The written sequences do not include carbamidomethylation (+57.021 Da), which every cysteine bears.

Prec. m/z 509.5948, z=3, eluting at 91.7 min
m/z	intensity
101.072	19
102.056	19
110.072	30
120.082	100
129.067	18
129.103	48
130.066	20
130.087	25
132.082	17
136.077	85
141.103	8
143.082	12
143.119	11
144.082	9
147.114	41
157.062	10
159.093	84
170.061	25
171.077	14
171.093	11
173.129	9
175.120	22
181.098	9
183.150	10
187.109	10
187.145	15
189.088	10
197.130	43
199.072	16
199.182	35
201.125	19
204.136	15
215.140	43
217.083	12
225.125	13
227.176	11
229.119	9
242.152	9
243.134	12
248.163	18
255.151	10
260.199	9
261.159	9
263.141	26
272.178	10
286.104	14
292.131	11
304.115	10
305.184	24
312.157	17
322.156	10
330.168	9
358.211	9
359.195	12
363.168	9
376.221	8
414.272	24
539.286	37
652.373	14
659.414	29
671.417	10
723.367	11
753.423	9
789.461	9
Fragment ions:
m/z 147.114: y1
m/z 248.163: y2
m/z 376.221: y3
m/z 539.286: y4
m/z 652.373: y5
m/z 753.423: y6
m/z 243.134: b2
m/z 330.168: b3
m/z 129.103: y1-18
m/z 130.087: y1-17
m/z 358.211: y3-18
m/z 359.195: y3-17
m/z 225.125: b2-18
m/z 312.157: b3-18
m/z 102.056: a1
m/z 215.140: a2
m/z 286.104: internal SSE-18
m/z 304.115: internal SSE
m/z 101.072: imm(Q)
m/z 136.077: imm(Y)
Hits: {"EISSELDTLYQTK": "99%"}
Modifications: none
Calculated mass: 1525.7512 Da
Measured neutral mass: 1525.763 Da
Order not fixed by the main ion series: E1-I2, S4-D7

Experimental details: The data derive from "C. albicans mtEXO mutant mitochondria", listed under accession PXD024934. The origin of the sample is Candida albicans. Experimental condition: material: isolated mitochondria; extract: FASP trypsin digest. Digest: trypsin. Mass spectrometer: LTQ Orbitrap Elite. Fragmentation method: HCD.